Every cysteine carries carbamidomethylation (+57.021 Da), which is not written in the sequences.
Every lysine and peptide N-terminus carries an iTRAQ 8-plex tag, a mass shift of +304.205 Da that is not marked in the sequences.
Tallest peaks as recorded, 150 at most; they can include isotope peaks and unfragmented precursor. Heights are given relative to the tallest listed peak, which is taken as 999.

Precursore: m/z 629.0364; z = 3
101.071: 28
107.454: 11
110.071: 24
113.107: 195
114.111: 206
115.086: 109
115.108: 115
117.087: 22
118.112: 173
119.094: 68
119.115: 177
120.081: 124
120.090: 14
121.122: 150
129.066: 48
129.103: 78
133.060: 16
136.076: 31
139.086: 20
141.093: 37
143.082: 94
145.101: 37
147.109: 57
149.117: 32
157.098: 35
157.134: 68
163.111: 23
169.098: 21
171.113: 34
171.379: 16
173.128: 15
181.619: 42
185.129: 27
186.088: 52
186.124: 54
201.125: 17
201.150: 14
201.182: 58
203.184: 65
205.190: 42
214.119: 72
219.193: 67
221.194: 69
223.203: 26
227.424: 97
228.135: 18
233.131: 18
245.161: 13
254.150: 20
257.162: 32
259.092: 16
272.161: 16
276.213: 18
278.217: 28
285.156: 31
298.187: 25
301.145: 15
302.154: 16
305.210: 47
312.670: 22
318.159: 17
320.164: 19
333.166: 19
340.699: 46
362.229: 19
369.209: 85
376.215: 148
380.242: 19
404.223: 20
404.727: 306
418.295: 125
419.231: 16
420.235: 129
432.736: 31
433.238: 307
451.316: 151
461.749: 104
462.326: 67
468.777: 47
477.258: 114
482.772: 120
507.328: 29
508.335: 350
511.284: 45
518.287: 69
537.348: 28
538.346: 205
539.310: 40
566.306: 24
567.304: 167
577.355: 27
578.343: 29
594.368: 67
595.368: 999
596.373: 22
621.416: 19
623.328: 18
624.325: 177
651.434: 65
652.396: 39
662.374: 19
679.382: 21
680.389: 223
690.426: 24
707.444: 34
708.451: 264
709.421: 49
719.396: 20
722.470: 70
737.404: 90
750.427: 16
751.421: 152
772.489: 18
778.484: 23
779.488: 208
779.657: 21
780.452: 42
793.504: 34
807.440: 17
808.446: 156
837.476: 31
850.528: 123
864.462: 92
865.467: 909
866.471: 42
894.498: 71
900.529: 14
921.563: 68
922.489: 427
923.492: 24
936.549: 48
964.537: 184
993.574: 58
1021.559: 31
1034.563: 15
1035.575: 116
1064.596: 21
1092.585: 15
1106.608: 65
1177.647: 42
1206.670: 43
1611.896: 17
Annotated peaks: none
Top candidate: unidentified

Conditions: Origin (species): Capra hircus. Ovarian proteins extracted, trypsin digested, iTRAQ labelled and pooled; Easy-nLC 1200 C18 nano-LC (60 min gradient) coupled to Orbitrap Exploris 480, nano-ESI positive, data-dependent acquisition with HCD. The sample: strain: Anhui white goat; material: ovary; itraq mix: prepubertal and pubertal ovaries. Digestion was done with trypsin.